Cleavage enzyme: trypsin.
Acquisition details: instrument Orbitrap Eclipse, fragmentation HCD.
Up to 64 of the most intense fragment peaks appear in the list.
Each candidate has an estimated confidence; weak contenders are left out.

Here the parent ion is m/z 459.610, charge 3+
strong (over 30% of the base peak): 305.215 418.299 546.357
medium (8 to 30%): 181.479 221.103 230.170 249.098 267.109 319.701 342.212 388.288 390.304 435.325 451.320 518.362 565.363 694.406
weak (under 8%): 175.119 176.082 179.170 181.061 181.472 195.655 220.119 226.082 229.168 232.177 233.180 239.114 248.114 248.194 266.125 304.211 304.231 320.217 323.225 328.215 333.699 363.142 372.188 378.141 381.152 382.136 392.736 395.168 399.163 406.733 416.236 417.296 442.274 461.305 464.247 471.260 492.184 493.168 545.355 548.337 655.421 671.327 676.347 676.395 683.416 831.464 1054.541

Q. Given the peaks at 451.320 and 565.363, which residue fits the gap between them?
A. Observed difference: 114.043. Matching residue: asparagine (N). Residue mass: 114.043.

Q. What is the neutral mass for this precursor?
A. 1375.808 Da [(m/z − 1.00728) × 3].

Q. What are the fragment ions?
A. 266.125 [int(HGA)], 305.215 [tag ion], 342.212 [b4++], 390.304 [a1], 395.168 [int(HGAE)], 406.733 [b5++], 418.299 [b1], 451.320 [y1], 471.260 [y6-H2O++], 548.337 [y2-NH3], 565.363 [y2], 655.421 [a4], 676.395 [y3-H2O], 683.416 [b4], 694.406 [y3]

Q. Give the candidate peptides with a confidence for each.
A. [TMTpro]-IHGAENK[TMTpro]
How sure: 85%
Other candidates: something unlisted [15%]